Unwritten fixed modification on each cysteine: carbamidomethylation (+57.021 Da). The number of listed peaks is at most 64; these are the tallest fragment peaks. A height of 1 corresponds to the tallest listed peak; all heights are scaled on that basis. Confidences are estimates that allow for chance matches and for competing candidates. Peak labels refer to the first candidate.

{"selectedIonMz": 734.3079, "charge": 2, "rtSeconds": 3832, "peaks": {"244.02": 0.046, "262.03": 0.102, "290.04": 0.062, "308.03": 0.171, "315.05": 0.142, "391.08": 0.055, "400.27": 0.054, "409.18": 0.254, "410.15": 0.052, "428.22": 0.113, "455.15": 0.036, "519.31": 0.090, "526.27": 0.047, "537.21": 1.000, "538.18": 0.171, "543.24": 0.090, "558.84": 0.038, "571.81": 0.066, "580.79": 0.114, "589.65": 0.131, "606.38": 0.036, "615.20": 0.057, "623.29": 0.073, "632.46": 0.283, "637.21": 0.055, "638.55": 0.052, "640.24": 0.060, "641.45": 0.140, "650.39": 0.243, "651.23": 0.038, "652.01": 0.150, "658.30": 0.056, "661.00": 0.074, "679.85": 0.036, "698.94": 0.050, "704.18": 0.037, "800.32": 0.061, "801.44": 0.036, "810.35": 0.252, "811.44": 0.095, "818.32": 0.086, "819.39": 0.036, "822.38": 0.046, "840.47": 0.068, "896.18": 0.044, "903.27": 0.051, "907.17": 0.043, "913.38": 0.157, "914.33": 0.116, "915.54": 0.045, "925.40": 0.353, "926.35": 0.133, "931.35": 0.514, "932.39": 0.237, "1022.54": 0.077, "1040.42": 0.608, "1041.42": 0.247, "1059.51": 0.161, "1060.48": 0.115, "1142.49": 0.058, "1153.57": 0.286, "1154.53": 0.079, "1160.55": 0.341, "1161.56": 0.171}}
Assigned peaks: 290.04 is y2-H2O | 308.03 is y2 | 315.05 is b3 | 391.08 is y3-H2O | 400.27 is a4 | 409.18 is y3 | 428.22 is b4 | 519.31 is y4-H2O | 526.27 is b5-NH3 | 537.21 is y4 | 538.18 is y4 M+1 | 543.24 is b5 | 580.79 is b10++ | 632.46 is y10-H2O++ or y5-H2O | 640.24 is b6-H2O | 641.45 is y10++ | 650.39 is y5 | 651.23 is y5 M+1 | 658.30 is b6 | 698.94 is y11++ | 800.32 is b7-H2O | 801.44 is b7-H2O M+1 | 810.35 is y6 | 811.44 is y6 M+1 | 818.32 is b7 | 819.39 is b7 M+1 | 913.38 is b8-H2O | 925.40 is y7 | 926.35 is y7 M+1 | 931.35 is b8 | 932.39 is b8 M+1 | 1022.54 is y8-H2O | 1040.42 is y8 | 1041.42 is y8 M+1 | 1059.51 is b9 | 1060.48 is b9 M+1 | 1142.49 is b10-H2O | 1153.57 is y9 | 1154.53 is y9 M+1 | 1160.55 is b10 | 1161.56 is b10 M+1
Candidate sequences:
* ADQLDDCIKTCE	99%
Mods: only the fixed ones; Precursor error: -0.3 ppm; Matched intensity: 83%; Cleavages seen: 10 of 11; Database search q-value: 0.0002; Protein: Heat shock protein sti1 homolog (sti1, Q9USI5); Protein positions: 311-322; Taxon: Schizosaccharomyces pombe

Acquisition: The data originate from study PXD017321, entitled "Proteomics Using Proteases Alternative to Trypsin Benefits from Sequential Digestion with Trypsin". Taxon: Schizosaccharomyces pombe OY26. Recorded for this sample: strain: oy26; material: whole cell lysate; extract: in-gel digest with GluC. Proteolytic enzyme: Glu-C. Acquisition: CID on LTQ Orbitrap Elite. Fragment masses are of low resolution, good to about 0.5 m/z.